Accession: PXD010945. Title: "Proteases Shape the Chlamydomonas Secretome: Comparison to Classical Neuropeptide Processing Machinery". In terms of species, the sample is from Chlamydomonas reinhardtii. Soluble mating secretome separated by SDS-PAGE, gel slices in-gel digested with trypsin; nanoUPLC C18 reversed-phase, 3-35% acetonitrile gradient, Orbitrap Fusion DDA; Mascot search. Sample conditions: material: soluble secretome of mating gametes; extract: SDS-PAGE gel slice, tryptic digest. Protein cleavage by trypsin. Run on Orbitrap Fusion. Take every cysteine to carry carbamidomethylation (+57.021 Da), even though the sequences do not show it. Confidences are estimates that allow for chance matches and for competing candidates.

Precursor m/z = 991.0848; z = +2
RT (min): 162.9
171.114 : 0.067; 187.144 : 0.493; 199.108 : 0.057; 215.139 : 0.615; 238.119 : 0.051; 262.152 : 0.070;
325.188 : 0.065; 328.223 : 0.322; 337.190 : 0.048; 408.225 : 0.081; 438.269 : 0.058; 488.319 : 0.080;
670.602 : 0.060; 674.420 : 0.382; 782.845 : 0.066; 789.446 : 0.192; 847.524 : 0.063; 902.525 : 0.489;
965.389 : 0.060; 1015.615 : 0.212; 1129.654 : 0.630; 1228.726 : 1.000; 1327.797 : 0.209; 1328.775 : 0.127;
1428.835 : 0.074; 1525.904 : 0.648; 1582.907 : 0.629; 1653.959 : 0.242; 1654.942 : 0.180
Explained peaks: {"y2 +SR": 262.152, "y4 +LL": 488.319, "y6 +SV": 674.420, "y7 +D": 789.446, "y8 +I": 902.525, "y9 +I": 1015.615, "y10 +N": 1129.654, "y11 +V": 1228.726, "y12 +V": 1327.797, "y13 +T": 1428.835, "y14 +P": 1525.904, "y15 +G": 1582.907, "y16 +A": 1653.959, "b2 +TI": 215.139, "b3 +L": 328.223, "b5-H2O": 438.269, "a2": 187.144, "PT-CO internal": 171.114, "PT internal": 199.108}
Peptide candidates:
1. TILAGPTVVNIIDSVLLSR (prob. 0.99)
Chemical formula: C89H157N23O27; Error: -3.5 ppm; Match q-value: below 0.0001; Source protein: FAS1 domain-containing protein (CHLRE_06g278170v5, A0A2K3DP33); Residues: 540-558; Taxon: Chlamydomonas reinhardtii; Observed mass: 1980.155 Da; Residues whose order the peaks leave open: T1-I2, S14-V15, S18-R19